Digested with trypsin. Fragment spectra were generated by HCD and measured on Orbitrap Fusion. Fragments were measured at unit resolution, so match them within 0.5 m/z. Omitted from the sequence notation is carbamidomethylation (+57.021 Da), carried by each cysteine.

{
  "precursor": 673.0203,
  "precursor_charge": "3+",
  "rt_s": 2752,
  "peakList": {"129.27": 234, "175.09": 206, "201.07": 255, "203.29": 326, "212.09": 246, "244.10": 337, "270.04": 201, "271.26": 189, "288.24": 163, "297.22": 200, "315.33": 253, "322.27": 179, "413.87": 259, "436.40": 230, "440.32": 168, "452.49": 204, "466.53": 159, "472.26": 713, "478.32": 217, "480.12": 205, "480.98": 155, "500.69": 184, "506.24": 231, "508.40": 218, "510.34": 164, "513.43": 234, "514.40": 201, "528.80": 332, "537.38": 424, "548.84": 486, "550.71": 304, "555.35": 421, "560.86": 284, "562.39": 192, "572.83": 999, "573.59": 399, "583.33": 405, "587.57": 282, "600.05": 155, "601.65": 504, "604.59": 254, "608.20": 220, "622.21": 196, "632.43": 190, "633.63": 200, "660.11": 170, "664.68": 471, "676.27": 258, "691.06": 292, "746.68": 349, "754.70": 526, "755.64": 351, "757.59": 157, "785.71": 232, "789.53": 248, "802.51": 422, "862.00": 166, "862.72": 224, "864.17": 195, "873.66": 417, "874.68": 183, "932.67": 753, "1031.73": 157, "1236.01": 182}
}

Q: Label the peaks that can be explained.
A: [(175.09, "y_1 or a_2"), (203.29, "b_2"), (288.24, "y_2"), (472.26, "y_4"), (537.38, "b_11^2+"), (550.71, "b_5"), (572.83, "b_12^2+"), (587.57, "y_5"), (633.63, "y_13-H2O^2+ or y_19-H2O^3+"), (691.06, "y_14^2+"), (802.51, "y_7"), (862.72, "b_9"), (873.66, "y_8"), (874.68, "y_8 iso1")]

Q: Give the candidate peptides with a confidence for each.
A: TTPHLSPAGPNAAQSDAIIR [near certain]

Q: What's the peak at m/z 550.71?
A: The ion b_5 gives the peak at m/z 550.71; it corresponds to the first 5 residues (TTPHL), charge 1+.

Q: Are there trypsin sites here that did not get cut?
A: No, none.

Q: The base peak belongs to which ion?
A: m/z 572.83 represents b_12^2+, namely the first 12 residues (TTPHLSPAGPNA), charge 2+.

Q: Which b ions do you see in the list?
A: b2, b5, b9, b11 and b12.